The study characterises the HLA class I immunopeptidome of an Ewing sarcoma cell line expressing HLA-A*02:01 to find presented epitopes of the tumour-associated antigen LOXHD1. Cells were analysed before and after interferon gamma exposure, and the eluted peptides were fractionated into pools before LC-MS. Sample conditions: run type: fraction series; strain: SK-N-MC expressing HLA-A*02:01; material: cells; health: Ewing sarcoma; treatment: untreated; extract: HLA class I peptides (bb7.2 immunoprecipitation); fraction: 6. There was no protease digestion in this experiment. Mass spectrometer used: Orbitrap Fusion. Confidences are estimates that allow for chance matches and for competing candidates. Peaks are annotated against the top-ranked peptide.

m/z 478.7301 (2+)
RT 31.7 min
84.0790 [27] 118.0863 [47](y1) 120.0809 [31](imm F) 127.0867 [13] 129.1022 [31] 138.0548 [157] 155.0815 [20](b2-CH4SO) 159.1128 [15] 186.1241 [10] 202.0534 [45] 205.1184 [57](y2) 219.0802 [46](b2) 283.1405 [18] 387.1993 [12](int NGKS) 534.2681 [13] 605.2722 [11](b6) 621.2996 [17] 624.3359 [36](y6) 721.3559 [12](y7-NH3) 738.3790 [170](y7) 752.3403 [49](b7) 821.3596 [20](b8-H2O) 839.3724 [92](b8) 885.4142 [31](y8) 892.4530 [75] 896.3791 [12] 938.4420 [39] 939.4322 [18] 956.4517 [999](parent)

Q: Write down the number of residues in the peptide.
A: 9 residues in total.

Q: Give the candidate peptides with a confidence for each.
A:
#1 AM[+15.9949]NGKSFSV, high, 99%

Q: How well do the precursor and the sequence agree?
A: The theoretical value, m/z 478.7289, yields a relative error of +2.4 ppm.